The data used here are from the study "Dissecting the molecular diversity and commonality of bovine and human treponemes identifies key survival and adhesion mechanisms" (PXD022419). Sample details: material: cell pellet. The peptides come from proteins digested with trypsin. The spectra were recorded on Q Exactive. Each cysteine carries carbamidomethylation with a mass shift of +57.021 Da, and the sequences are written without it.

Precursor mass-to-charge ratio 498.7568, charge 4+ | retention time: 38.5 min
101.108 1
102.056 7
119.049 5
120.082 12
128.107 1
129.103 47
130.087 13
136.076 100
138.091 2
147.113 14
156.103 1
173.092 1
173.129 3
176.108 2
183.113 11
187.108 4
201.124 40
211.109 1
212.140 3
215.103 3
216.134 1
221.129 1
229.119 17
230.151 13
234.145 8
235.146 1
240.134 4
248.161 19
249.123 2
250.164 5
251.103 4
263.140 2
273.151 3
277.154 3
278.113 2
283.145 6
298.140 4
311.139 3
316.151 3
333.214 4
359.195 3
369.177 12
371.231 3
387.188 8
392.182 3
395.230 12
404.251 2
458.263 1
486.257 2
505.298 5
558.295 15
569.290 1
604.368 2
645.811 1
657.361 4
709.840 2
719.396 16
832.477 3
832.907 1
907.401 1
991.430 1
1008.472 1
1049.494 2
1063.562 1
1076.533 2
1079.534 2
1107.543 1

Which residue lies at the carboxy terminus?
Lysine (K)

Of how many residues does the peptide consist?
Residues: 16.

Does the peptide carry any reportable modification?
No modification to report.

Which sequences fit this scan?
1) VEVTKEEKDYNVYFTK (confidence 0.99)

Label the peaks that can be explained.
101.108 [immonium K], 102.056 [immonium E], 120.082 [immonium F], 129.103 [y1-18], 130.087 [y1-17], 136.076 [immonium Y], 147.113 [y1], 201.124 [a2], 211.109 [b2-18], 221.129 [internal FT-28], 229.119 [b2], 230.151 [y2-18], 235.146 [internal VY-28], 248.161 [y2], 249.123 [internal FT], 263.140 [internal VY], 278.113 [internal YN], 283.145 [internal YF-28], 311.139 [internal YF], 359.195 [internal TKE], 369.177 [internal KEE-18], 387.188 [internal KEE], 395.230 [y3], 458.263 [internal EVTK], 558.295 [y4], 657.361 [y5], 832.907 [y13^2], 1049.494 [y8]
Likely interfering peptide: YLDVTAVSK, 2+, precursor 498.28. Ions: 234.145 [y2], 277.154 [b2], 333.214 [y3], 392.182 [b3], 404.251 [y4], 505.298 [y5], 604.368 [y6], 719.396 [y7], 832.477 [y8]